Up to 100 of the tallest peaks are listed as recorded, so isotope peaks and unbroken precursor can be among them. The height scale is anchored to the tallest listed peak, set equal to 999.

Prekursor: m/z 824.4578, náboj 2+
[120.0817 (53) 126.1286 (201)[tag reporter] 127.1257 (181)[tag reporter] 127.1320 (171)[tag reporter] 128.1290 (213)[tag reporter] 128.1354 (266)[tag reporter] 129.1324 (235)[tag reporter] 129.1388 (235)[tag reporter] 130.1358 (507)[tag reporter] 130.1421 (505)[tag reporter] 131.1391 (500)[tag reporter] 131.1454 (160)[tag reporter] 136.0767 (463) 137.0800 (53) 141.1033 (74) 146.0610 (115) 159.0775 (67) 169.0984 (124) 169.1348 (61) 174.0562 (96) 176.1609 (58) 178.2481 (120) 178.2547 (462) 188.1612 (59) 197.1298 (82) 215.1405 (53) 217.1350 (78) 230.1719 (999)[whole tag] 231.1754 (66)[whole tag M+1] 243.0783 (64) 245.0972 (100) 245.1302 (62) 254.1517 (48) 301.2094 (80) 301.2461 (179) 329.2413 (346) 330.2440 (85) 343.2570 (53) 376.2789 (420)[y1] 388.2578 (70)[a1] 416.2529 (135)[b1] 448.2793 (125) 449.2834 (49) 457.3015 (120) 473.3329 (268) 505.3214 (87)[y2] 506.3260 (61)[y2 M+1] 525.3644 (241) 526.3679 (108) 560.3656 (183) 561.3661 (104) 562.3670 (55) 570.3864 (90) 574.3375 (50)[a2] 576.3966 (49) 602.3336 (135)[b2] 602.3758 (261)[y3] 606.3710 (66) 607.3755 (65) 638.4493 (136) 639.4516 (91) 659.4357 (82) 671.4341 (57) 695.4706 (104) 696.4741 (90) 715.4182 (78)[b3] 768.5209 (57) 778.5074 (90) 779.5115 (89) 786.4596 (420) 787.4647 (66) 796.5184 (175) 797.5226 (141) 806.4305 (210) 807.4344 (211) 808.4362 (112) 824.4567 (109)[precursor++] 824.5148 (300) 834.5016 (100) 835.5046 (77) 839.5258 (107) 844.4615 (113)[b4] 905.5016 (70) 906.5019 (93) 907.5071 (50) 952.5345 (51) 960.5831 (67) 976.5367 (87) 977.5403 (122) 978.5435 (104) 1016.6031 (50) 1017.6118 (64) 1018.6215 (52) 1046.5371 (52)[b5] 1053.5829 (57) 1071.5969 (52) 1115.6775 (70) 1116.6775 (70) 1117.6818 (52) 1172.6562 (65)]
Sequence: [+229.1629]-WWLEW[+15.9949]PEK[+229.1629]
Reliability: 0.40
Alternative assignments: anything else, 0.60
Measured neutral mass: 1646.901 Da

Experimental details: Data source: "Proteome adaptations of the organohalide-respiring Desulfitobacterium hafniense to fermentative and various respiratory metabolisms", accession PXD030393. Origin (species): Desulfitobacterium hafniense DCB-2. Sample conditions: strain: DCB-2; material: cells; extract: OFF-Gel peptide fraction; fraction: 02. Protein digestion was performed with trypsin. Instrument used: Orbitrap Fusion Lumos. Fragmentation used: HCD.